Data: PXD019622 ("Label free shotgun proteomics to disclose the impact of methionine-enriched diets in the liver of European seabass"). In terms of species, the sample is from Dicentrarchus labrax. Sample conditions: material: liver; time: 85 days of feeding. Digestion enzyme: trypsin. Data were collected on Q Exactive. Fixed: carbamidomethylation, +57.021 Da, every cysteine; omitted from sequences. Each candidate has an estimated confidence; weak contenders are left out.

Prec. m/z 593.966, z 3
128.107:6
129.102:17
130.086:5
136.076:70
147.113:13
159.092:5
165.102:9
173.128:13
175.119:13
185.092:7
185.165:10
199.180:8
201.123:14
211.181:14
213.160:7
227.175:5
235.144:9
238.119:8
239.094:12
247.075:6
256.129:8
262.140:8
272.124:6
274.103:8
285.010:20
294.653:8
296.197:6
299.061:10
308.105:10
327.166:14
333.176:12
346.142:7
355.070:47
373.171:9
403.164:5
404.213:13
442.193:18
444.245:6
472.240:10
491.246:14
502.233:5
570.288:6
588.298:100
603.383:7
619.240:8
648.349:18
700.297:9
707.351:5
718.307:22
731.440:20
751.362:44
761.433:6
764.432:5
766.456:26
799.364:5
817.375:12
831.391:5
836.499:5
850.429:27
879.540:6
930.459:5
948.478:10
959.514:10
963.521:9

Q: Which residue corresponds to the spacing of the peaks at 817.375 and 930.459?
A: The step is 113.084; leucine or isoleucine (L/I) has residue mass 113.084 and matches it.

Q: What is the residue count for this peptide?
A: Length: 17 residues.

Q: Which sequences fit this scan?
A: VTDGVMDVIVYPSAADK
Probability: 0.99

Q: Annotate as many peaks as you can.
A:
mz,ion
588.298,y_6
136.076,Imm-Y
751.362,y_7
850.429,y_8
718.307,b_7
442.193,int. PSAAD
129.102,y_1-H2O
201.123,b_2
491.246,y_5
327.166,int. PSAA
404.213,y_4
173.128,a_2
147.113,y_1
333.176,y_3
817.375,b_8
472.240,b_5
185.165,int. VI-CO
700.297,b_7-H2O
373.171,b_4
963.521,y_9
256.129,int. PSA
262.140,y_2
294.653,y_6²⁺
274.103,int. TDG
238.119,int. PSA-H2O
185.092,int. PS
213.160,int. VI
346.142,int. VMD
272.124,int. DGV
570.288,y_6-H2O
444.245,a_5
247.075,int. MD
130.086,y_1-NH3
799.364,b_8-H2O
403.164,int. DGVM
930.459,b_9

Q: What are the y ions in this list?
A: y1, y2, y3, y4, y5, y6, y7, y8 and y9.

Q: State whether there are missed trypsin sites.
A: It has none.

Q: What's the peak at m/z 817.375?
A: m/z 817.375 is b_8: the first 8 residues (VTDGVMDV), charge 1+.

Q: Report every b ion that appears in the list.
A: b2, b4, b5, b7, b8 and b9.